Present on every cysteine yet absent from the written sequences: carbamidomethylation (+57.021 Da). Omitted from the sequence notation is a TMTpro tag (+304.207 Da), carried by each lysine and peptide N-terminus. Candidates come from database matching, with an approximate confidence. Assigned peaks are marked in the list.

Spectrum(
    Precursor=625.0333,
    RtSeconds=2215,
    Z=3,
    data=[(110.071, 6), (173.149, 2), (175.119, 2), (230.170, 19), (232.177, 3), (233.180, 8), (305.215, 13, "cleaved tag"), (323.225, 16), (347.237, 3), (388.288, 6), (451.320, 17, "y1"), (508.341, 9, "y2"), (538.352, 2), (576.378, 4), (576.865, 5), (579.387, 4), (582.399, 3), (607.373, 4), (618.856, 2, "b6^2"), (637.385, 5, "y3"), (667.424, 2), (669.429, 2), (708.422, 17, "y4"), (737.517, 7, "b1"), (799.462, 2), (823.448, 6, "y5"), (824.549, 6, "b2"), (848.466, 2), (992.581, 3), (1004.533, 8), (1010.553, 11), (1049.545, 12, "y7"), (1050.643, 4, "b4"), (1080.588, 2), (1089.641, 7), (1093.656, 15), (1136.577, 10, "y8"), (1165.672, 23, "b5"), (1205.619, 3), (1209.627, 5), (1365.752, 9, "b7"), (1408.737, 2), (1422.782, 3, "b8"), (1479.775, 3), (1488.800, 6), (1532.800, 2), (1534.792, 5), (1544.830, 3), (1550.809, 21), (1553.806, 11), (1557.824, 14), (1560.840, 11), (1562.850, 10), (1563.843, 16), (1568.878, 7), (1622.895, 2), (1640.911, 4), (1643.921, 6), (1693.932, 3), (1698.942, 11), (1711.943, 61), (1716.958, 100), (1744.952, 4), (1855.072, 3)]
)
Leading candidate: KSPEN[Deamidated]AEGK (0.99)
Molecular formula: C63[13C]21H140N14[15N]6O26
Theoretical neutral mass: 1872.0774 Da
Intensity explained: 24%
Bond coverage: 7 of 8
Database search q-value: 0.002
From protein: High mobility group nucleosome-binding domain-containing protein 3 (Hmgn3, Q66H40)
Location: 5-13
Organism: Rattus norvegicus
Order not fixed by the main ion series: P3-E4

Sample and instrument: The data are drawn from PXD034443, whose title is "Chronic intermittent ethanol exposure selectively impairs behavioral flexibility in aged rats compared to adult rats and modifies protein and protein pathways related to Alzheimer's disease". Taxon: Rattus norvegicus. Sample details: material: hippocampus; time: young adult (8 weeks old at start); tmt mix: ethanol gavage and water gavage rats; fraction: 1. Digestion: trypsin. Instrument used: Q Exactive HF.